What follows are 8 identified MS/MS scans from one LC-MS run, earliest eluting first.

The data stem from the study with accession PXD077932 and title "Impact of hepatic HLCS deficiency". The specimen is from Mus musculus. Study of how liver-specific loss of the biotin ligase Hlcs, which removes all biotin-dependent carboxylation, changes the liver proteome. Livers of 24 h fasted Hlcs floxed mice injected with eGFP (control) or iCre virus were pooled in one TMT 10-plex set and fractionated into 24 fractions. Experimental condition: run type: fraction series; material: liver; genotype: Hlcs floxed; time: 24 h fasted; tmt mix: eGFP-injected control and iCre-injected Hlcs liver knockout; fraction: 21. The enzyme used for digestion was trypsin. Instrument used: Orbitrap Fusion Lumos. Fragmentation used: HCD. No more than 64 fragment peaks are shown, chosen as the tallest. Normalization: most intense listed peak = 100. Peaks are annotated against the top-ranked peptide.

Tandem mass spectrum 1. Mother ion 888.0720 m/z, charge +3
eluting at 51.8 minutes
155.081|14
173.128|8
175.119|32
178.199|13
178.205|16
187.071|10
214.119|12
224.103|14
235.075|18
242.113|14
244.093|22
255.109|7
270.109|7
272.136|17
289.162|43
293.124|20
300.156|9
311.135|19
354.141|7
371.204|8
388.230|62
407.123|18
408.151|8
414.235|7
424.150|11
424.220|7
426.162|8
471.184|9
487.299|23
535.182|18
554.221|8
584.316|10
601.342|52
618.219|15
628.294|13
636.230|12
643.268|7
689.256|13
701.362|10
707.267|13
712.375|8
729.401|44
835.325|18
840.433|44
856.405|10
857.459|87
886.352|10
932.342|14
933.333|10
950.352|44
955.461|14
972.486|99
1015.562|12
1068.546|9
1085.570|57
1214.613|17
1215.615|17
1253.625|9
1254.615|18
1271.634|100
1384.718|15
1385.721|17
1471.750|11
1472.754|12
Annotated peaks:
175.119	y_1 +R
289.162	y_2 +N
388.230	y_3 +V
487.299	y_4 +V
601.342	y_5 +N
729.401	y_6 +Q
857.459	y_7 +Q
972.486	y_8 +D
1085.570	y_9 +L
1214.613	y_10 +E
1271.634	y_11 +G
1384.718	y_12 +L
1471.750	y_13 +S
235.075	b_2 +M(+15.99)S
407.123	b_4 +GD
535.182	b_5 +Q
636.230	b_6 +T
707.267	b_7 +A
835.325	b_8 +Q
950.352	b_9 +D
272.136	y_2-NH3
371.204	y_3-NH3
584.316	y_5-NH3
712.375	y_6-NH3
840.433	y_7-NH3
955.461	y_8-NH3
1068.546	y_9-NH3
1253.625	y_11-H2O
1254.615	y_11-NH3
471.184	b_5-CH4SO
618.219	b_6-H2O
643.268	b_7-CH4SO
689.256	b_7-H2O
886.352	b_9-CH4SO
932.342	b_9-H2O
933.333	b_9-NH3
155.081	int PG
187.071	int GE
214.119	int NV
224.103	int PGS-H2O
242.113	int PGS
244.093	int DQ
270.109	int DPG
300.156	int LGE
1215.615	y_10 M+1
1385.721	y_12 M+1
1472.754	y_13 M+1
Peptide call: M(+15.99)SGDQTAQDPGSSLGELDQQNVVNR (prob. 0.99)
Mods: oxidation on M1

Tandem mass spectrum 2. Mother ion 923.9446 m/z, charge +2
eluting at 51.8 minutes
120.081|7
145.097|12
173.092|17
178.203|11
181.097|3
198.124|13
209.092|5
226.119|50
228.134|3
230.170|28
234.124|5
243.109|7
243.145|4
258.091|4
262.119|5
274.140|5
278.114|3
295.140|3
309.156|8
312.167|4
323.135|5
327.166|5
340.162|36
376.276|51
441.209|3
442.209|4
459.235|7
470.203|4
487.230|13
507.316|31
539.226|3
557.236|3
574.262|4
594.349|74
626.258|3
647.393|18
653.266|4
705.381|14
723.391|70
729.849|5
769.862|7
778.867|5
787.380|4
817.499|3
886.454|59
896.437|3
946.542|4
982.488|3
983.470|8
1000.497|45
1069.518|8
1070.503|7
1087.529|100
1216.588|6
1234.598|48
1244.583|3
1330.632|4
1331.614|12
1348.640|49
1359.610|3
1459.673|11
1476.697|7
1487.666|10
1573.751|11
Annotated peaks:
376.276	y_1 +K(+229.16)
507.316	y_2 +M
594.349	y_3 +S
723.391	y_4 +E
886.454	y_5 +Y
1000.497	y_6 +N
1087.529	y_7 +S
1234.598	y_8 +F
1348.640	y_9 +N
1476.697	y_10 +Q
1573.751	y_11 +P
787.380	y_11^2
173.092	b_2 +TA
274.140	b_3 +T
705.381	y_4-H2O
982.488	y_6-H2O
983.470	y_6-NH3
1069.518	y_7-H2O
1070.503	y_7-NH3
1216.588	y_8-H2O
1330.632	y_9-H2O
1331.614	y_9-NH3
1459.673	y_10-NH3
729.849	y_10-H2O^2
778.867	y_11-NH3^2
145.097	a_2
198.124	int PQ-CO
226.119	int PQ
234.124	int NF-CO
243.109	int QN
262.119	int NF
278.114	int NY
309.156	int TPQ-H2O
327.166	int TPQ
340.162	int PQN
441.209	int TPQN
487.230	int PQNF
574.262	int PQNFS
120.081	immonium F
230.170	cleaved tag
Peptide call: TATPQNFSNYESMK(+229.16) (prob. 0.99)
Mods: a TMT 6/10/11-plex tag on K14

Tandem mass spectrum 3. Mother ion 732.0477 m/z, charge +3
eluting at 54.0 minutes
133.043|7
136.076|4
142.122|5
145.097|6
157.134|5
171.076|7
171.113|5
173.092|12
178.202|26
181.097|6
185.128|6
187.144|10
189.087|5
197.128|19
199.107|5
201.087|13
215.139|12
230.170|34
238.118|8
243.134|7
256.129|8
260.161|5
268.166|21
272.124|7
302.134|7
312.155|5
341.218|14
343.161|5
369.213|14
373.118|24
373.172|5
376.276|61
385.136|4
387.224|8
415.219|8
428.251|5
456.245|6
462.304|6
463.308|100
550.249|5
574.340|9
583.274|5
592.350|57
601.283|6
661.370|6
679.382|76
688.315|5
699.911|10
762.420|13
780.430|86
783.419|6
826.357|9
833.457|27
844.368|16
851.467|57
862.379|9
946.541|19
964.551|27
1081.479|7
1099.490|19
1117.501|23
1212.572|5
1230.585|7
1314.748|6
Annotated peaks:
376.276	y_1 +K(+229.16)
463.308	y_2 +S
592.350	y_3 +E
679.382	y_4 +S
780.430	y_5 +T
851.467	y_6 +A
964.551	y_7 +L
215.139	b_2 +LT
415.219	b_4 +AE
601.283	b_6 +AD
688.315	b_7 +S
862.379	b_9 +SS
1117.501	b_12 +PTG
1230.585	b_13 +I
574.340	y_3-H2O
661.370	y_4-H2O
762.420	y_5-H2O
833.457	y_6-H2O
946.541	y_7-H2O
1314.748	y_11-H2O
197.128	b_2-H2O
268.166	b_3-H2O
583.274	b_6-H2O
844.368	b_9-H2O
1099.490	b_12-H2O
1212.572	b_13-H2O
187.144	a_2
387.224	a_4
145.097	int TA-CO
157.134	int LA-CO
171.076	int TS-H2O
171.113	int GI
173.092	int TA
181.097	int PT-H2O
185.128	int LA
189.087	int TS
199.107	int PT
201.087	int AE
238.118	int PTG-H2O
256.129	int PTG
272.124	int AEA
302.134	int TAE
343.161	int SPTG
369.213	int PTGI
373.172	int TAEA
230.170	cleaved tag
Peptide call: LTAEADSSSPTGILATSESK(+229.16) (prob. 0.99)
Mods: a TMT 6/10/11-plex tag on K20

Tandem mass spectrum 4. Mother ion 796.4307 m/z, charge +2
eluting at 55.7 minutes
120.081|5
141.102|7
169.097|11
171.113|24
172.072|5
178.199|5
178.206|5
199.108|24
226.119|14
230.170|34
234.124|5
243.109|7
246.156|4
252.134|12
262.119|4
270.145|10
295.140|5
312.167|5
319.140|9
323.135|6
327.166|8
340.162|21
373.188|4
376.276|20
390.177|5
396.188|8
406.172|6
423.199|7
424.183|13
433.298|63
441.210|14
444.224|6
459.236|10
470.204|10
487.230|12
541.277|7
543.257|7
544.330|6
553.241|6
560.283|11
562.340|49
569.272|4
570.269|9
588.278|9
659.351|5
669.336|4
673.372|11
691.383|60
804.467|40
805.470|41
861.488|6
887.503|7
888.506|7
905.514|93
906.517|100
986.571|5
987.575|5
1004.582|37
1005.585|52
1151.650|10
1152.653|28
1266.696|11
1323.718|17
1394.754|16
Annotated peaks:
376.276	y_1 +K(+229.16)
433.298	y_2 +G
562.340	y_3 +E
691.383	y_4 +E
804.467	y_5 +L
905.514	y_6 +T
1004.582	y_7 +V
1151.650	y_8 +F
199.108	b_2 +TP
270.145	b_3 +A
327.166	b_4 +G
441.210	b_5 +N
588.278	b_6 +F
544.330	y_3-H2O
673.372	y_4-H2O
887.503	y_6-H2O
986.571	y_7-H2O
252.134	b_3-H2O
423.199	b_5-H2O
424.183	b_5-NH3
570.269	b_6-H2O
669.336	b_7-H2O
171.113	a_2
560.283	a_6
141.102	int PA-CO
169.097	int PA
172.072	int GN
226.119	int PAG
234.124	int NF-CO
243.109	int AGN
262.119	int NF
319.140	int GNF
340.162	int PAGN
390.177	int AGNF
487.230	int PAGNF
120.081	immonium F
230.170	cleaved tag
805.470	y_5 M+1
888.506	y_6-H2O M+1
906.517	y_6 M+1
987.575	y_7-H2O M+1
Peptide call: TPAGNFVTLEEGK(+229.16) (prob. 0.99)
Mods: a TMT 6/10/11-plex tag on K13

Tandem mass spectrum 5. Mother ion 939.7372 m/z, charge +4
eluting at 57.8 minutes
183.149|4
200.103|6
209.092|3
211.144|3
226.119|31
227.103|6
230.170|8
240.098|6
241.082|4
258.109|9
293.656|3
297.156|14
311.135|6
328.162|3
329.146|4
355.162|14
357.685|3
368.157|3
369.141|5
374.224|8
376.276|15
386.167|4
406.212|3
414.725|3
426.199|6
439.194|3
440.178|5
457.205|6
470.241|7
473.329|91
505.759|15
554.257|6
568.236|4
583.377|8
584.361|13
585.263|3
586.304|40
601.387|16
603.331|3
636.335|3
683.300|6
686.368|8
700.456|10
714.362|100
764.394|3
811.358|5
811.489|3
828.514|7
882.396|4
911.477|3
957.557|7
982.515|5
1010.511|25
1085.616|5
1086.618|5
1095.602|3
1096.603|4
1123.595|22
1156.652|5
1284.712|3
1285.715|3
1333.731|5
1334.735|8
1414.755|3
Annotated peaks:
376.276	y_1 +K(+229.16)
473.329	y_2 +P
601.387	y_3 +Q
700.456	y_4 +V
828.514	y_5 +Q
957.557	y_6 +E
1085.616	y_7 +Q
1156.652	y_8 +A
1284.712	y_9 +Q
374.224	b_2 +(+229.16)-GS
586.304	b_4 +PD
714.362	b_5 +Q
1010.511	b_8 +PQA
1123.595	b_9 +L
1333.731	b_11 +PL
583.377	y_3-H2O
584.361	y_3-NH3
811.489	y_5-NH3
686.368	a_5
982.515	a_8
1095.602	a_9
183.149	int LP-CO
200.103	int QA
209.092	int PE-H2O
211.144	int LP
226.119	int QP
227.103	int PE
240.098	int EQ-H2O
258.109	int EQ
297.156	int PQA
311.135	int EQA-H2O
328.162	int QAQ
329.146	int EQA
355.162	int PEQ
368.157	int QEQ-H2O
386.167	int QEQ
426.199	int PEQA
457.205	int EQAQ
554.257	int PEQAQ
636.335	int PLPEQA
683.300	int PEQAQE
230.170	cleaved tag
1086.618	y_7 M+1
1096.603	a_9 M+1
1285.715	y_9 M+1
1334.735	b_11 M+1
Peptide call: (+229.16)-GSPDQPQALPLPEQAQEQAQEQAQEQVQPK(+229.16) (prob. 0.99)
Mods: a TMT 6/10/11-plex tag on the N-terminus and a TMT 6/10/11-plex tag on K30

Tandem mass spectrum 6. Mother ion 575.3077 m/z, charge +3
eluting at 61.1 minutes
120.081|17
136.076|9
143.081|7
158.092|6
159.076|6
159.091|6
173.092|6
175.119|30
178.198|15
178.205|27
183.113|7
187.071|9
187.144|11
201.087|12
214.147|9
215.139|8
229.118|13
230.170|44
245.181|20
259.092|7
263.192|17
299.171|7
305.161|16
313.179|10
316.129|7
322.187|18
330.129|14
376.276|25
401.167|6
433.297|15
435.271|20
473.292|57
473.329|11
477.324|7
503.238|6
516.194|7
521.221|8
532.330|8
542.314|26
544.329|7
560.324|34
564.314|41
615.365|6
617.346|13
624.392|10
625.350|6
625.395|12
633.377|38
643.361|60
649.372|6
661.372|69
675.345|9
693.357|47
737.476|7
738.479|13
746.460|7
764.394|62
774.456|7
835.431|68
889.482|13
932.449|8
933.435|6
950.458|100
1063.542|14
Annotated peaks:
175.119	y_1 +R
322.187	y_2 +F
435.271	y_3 +I
564.314	y_4 +E
693.357	y_5 +E
764.394	y_6 +A
835.431	y_7 +A
950.458	y_8 +D
1063.542	y_9 +L
473.292	b_2 +K(+229.16)D
560.324	b_3 +S
661.372	b_4 +T
774.456	b_5 +L
889.482	b_6 +D
158.092	y_1-NH3
305.161	y_2-NH3
675.345	y_5-H2O
932.449	y_8-H2O
933.435	y_8-NH3
542.314	b_3-H2O
643.361	b_4-H2O
532.330	a_3
633.377	a_4
746.460	a_5
143.081	int AA
159.076	int DA-CO
173.092	int AE-CO
187.071	int DA
187.144	int TL-CO
201.087	int AE
215.139	int TL
229.118	int LD
259.092	int EE
330.129	int AEE
401.167	int AAEE
120.081	immonium F
230.170	cleaved tag
Peptide call: K(+229.16)DSTLDAAEEIFR (prob. 0.98)
Mods: a TMT 6/10/11-plex tag on K1

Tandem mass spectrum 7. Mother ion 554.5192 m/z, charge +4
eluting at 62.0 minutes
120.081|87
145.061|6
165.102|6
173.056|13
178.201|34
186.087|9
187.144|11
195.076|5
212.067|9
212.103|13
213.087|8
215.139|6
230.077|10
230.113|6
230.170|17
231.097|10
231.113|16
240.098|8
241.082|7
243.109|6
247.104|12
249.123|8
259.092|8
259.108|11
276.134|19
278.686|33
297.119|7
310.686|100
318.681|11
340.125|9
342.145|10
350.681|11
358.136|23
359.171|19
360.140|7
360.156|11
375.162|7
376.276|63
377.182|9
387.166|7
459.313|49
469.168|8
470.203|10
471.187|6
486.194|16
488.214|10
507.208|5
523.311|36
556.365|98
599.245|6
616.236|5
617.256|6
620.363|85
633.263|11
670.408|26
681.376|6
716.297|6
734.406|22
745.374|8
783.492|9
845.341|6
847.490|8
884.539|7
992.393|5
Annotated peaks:
376.276	y_1 +K(+229.16)
523.311	y_2 +M(+15.99)
620.363	y_3 +P
310.686	y_3^2
734.406	y_4 +N
847.490	y_5 +L
173.056	b_2 +DG
230.077	b_3 +G
358.136	b_4 +Q
486.194	b_5 +Q
633.263	b_6 +F
992.393	b_9 +TEE
459.313	y_2-CH4SO
556.365	y_3-CH4SO
278.686	y_3-CH4SO^2
670.408	y_4-CH4SO
783.492	y_5-CH4SO
884.539	y_6-CH4SO
212.067	b_3-H2O
340.125	b_4-H2O
469.168	b_5-NH3
616.236	b_6-NH3
716.297	b_7-H2O
845.341	b_8-H2O
145.061	a_2
186.087	int GQ
187.144	int TL-CO
212.103	int NP
213.087	int TE-H2O
215.139	int TL
230.113	int QT
231.097	int TE
231.113	int FT-H2O
241.082	int EE-H2O
243.109	int GGQ
249.123	int FT
259.092	int EE
276.134	int QF
359.171	int QFT-H2O
360.140	int TEE
377.182	int QFT
507.208	int FTEE
120.081	immonium F
230.170	cleaved tag
Peptide call: DGGQQFTEEFQTLNPM(+15.99)K(+229.16) (prob. 0.98)
Mods: oxidation on M16 and a TMT 6/10/11-plex tag on K17

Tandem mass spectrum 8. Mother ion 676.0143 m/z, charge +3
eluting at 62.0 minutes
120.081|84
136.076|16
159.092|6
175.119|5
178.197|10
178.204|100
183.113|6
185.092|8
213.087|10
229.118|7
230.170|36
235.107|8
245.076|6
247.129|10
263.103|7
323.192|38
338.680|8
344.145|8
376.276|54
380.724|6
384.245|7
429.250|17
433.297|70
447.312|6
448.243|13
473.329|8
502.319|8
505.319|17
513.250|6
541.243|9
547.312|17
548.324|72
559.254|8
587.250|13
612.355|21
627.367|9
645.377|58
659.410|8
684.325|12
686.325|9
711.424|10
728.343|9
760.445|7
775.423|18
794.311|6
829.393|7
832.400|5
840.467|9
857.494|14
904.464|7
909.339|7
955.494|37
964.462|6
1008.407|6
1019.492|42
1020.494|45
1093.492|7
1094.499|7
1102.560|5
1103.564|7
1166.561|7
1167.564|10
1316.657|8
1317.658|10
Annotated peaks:
376.276	y_1 +K(+229.16)
433.297	y_2 +G
548.324	y_3 +N(+0.98)
645.377	y_4 +P
323.192	y_4^2
448.243	b_2 +(+229.16)-AM(+15.99)
547.312	b_3 +V
775.423	b_5 +EV
904.464	b_6 +E
1019.492	b_7 +D
1166.561	b_8 +F
627.367	y_4-H2O
1103.564	y_8-H2O
384.245	b_2-CH4SO
612.355	b_4-CH4SO
711.424	b_5-CH4SO
840.467	b_6-CH4SO
955.494	b_7-CH4SO
1102.560	b_8-CH4SO
1316.657	b_10-CH4SO
185.092	int DP-CO
213.087	int DP
229.118	int VE
235.107	int DF-CO
245.076	int ED
263.103	int DF
344.145	int VED
120.081	immonium F
230.170	cleaved tag
1020.494	b_7 M+1
1167.564	b_8 M+1
1317.658	b_10-CH4SO M+1
Peptide call: (+229.16)-AM(+15.99)VEVEDFVDPN(+0.98)GK(+229.16) as its M+1 isotope (prob. 0.90)
Mods: a TMT 6/10/11-plex tag on the N-terminus, oxidation on M2, deamidation on N12 and a TMT 6/10/11-plex tag on K14